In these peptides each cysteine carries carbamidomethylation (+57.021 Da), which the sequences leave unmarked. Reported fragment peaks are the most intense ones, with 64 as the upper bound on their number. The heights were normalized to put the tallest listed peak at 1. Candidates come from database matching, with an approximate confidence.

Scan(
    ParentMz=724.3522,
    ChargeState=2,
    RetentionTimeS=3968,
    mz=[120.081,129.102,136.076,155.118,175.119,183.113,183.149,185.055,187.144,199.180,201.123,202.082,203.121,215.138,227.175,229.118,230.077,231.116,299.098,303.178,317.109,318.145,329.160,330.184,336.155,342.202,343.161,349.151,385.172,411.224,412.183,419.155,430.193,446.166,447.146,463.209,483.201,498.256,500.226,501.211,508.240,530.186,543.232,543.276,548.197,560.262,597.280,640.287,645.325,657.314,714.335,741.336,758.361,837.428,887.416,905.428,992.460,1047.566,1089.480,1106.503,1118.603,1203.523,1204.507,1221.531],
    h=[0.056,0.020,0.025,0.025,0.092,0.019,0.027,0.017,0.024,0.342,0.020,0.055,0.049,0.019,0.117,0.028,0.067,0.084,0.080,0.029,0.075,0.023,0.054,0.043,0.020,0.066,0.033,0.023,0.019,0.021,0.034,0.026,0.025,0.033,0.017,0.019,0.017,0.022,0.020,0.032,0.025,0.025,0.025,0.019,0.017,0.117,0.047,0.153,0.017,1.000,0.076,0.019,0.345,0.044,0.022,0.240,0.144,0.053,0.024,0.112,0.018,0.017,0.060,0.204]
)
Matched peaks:
120.081 imm F
175.119 y1
199.180 a2
201.123 int. LD-CO
202.082 int. NS
227.175 b2
229.118 int. LD
230.077 int. DN
299.098 int. DNS-H2O
303.178 y2
317.109 int. DNS
318.145 int. SFT-H2O
336.155 int. SFT
342.202 b3
343.161 int. LDN
349.151 int. NSF
430.193 int. LDNS
463.209 y3
483.201 int. PPCQ
543.232 y4-NH3
543.276 b5
560.262 y4
640.287 y5-NH3
657.314 y5
741.336 y6-NH3
758.361 y6
887.416 y7-H2O
905.428 y7
992.460 y8
1089.480 y9-NH3
1106.503 y9
1203.523 y10-H2O
1204.507 y10-NH3
1221.531 y10
Leading candidate: LLDNSFTPPCQR
Probability correct: 99%
Elemental formula: C62H98N18O20S
Monoisotopic mass: 1446.6925 Da
Explained intensity: 80%
Organism: Homo sapiens
Specificity: one end was not made by the enzyme

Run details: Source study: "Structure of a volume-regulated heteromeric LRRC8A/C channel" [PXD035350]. Species in the dataset: Homo sapiens and Mus musculus. The digesting enzyme was trypsin. Measurements were performed with Orbitrap Exploris 480 as the instrument.